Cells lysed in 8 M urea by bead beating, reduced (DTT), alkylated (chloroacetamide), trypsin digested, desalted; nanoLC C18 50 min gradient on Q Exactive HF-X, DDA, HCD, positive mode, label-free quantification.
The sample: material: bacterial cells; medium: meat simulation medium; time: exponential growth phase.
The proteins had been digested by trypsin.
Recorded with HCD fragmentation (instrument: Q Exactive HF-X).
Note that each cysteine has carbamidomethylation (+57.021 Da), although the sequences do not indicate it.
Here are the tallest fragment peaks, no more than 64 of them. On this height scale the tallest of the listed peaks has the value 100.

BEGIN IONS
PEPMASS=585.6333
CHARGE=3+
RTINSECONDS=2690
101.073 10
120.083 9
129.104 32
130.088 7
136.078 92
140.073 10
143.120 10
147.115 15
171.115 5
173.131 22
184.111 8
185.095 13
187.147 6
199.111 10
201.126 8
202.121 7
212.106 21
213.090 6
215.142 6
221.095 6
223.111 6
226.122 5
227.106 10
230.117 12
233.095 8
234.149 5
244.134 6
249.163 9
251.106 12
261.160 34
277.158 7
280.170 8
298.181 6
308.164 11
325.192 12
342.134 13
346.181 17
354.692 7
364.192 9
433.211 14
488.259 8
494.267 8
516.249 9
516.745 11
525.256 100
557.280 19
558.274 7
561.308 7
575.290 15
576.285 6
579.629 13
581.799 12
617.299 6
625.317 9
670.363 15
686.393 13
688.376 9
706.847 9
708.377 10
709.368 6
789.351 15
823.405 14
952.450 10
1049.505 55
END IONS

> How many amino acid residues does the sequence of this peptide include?
15 amino acid residues.

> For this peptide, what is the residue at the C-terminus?
Lysine [K].

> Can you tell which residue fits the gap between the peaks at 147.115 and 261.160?
A residue mass of 114.043, that of asparagine (N), matches the observed gap of 114.045.

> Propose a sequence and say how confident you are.
QTIYSLPEDFKGDNK
P(correct): 99%

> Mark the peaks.
101.07 is a1, 120.08 is immonium F, 129.10 is y1-H2O, 130.09 is y1-NH3, 136.08 is immonium Y, 147.12 is y1, 173.13 is int(SL-CO), 187.15 is int(TI-CO), 199.11 is int(PE-CO), 201.13 is int(SL), 202.12 is a2, 212.11 is b2-H2O, 213.09 is b2-NH3, 215.14 is int(TI), 223.11 is int(YS-CO), 227.11 is int(PE), 230.12 is b2, 233.10 is int(YS-H2O), 244.13 is y2-NH3, 249.16 is int(IY-CO), 251.11 is int(YS), 261.16 is y2, 277.16 is int(IY), 280.17 is int(SLP-H2O), 298.18 is int(SLP), 325.19 is b3-H2O, 342.13 is int(PED), 346.18 is y6-NH3^2, 354.69 is y6^2, 364.19 is int(IYS), 433.21 is y4, 488.26 is b4-H2O, 516.25 is y9-H2O^2, 516.75 is y9-NH3^2, 525.26 is y9^2, 561.31 is y5, 575.29 is b5-H2O, 579.63 is prec-H2O^3, 581.80 is y10^2, 617.30 is int(PEDFK), 625.32 is y11^2, 688.38 is b6-H2O, 706.85 is y12^2, 708.38 is y6, 823.41 is y7, 952.45 is y8, 1049.51 is y9

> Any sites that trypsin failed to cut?
Missed sites: 1, after K11.

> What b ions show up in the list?
b2.

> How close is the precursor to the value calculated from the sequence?
The deviation from the calculated m/z of 585.6247 is +14.7 ppm.

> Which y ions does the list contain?
y1, y2, y4, y5, y6, y7, y8, y9, y10, y11 and y12.